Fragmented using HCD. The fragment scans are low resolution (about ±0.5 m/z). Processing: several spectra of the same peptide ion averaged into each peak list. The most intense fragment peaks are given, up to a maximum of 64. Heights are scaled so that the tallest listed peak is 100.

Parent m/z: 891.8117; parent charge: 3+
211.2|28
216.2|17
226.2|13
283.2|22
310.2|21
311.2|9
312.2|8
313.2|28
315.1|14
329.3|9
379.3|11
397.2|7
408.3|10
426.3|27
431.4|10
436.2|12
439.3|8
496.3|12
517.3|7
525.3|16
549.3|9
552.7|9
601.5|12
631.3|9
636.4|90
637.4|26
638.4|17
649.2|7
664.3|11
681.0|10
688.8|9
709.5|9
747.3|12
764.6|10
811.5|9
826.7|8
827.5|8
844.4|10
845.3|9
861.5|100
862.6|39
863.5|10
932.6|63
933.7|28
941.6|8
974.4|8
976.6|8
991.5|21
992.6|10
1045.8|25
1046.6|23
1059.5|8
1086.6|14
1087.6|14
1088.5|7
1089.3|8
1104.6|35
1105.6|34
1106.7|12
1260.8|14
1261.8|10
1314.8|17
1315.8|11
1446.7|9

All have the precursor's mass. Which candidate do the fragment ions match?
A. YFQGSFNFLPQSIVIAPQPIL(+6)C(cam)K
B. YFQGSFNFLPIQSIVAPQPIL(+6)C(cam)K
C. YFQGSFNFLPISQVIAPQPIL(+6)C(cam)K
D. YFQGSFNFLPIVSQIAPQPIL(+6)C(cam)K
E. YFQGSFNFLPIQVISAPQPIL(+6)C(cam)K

Final answer: D, YFQGSFNFLPIVSQIAPQPIL(+6)C(cam)K. In terms of matched b and y ions, the counts are 14 for A, 15 for B, 15 for C, 17 for D and 15 for E.

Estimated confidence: 0.99
Interpreted peaks:
y3	426.3
y5	636.4
y6	764.6
y7	861.5
y7 2+	431.4
y8	932.6
y9	1045.8
y11	1260.8
y11 2+	631.3
b3	439.3
b4	496.3
b7	844.4
b8	991.5
b9	1104.6
b10 2+	601.5
b11	1314.8
y3-H2O	408.3
b7-NH3	827.5
b8-NH3	974.4
b9-H2O	1086.6
a2	283.2
y5 iso1	637.4
y7 iso1	862.6
y8 iso1	933.7
b8 iso1	992.6
y11 iso1	1261.8
b11 iso1	1315.8